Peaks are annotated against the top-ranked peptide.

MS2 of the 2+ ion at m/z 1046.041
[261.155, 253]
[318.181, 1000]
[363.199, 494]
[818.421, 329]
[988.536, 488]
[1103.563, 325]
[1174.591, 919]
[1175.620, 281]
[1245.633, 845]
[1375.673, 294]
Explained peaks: {"261.155": "b2+", "318.181": "b3+", "363.199": "y3+", "818.421": "y7+", "988.536": "y9+", "1103.563": "y10+", "1174.591": "b12+", "1245.633": "y12+"}
Best candidate: FLGLGTQEAADAVNDLITSR
Confidence in the match: 0.90
PTMs: none
Calculated mass: 2090.0644 Da
Intensity explained: 89%
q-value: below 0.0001
Source protein: Terpene synthase (RAM_06720, A0A9R0U6P5)
Measured neutral mass: 2090.067 Da

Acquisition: Sampled organism(s): Amycolatopsis mediterranei S699. Sample conditions: material: cells. Digested with trypsin. The instrument in this experiment was Q Exactive.